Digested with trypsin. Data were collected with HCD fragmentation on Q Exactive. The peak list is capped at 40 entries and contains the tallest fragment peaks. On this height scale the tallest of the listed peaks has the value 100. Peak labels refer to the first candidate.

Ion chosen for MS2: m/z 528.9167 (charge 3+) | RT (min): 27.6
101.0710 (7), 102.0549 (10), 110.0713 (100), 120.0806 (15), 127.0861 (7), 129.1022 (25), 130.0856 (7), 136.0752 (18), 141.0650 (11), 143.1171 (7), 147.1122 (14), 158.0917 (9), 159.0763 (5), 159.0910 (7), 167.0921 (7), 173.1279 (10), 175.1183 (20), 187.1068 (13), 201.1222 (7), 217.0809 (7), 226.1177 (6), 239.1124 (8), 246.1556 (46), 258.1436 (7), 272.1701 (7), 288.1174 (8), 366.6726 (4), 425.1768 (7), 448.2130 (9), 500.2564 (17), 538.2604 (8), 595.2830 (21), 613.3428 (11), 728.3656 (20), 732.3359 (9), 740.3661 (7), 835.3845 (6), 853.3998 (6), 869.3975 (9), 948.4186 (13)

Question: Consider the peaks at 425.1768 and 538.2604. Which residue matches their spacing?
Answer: Gap of 113.0836 observed, consistent with residue mass 113.0841 for leucine or isoleucine (L/I).

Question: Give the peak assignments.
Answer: 175.1183 = y1 +R, 246.1556 = y2 +A, 448.2130 = y4 +SD, 595.2830 = y5 +F, 732.3359 = y6 +H, 366.6726 = y6²⁺, 948.4186 = y8 +SE, 239.1124 = b2 +HT, 425.1768 = b4 +DA, 538.2604 = b5 +I, 853.3998 = b8 +VSE, 158.0917 = y1-NH3, 835.3845 = b8-H2O, 187.1068 = VS internal, 217.0809 = TD internal, 288.1174 = TDA internal, 102.0549 = immonium E, 110.0713 = immonium H, 120.0806 = immonium F

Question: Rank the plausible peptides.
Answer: HTDAIVSEHFSDAR, confident, 99%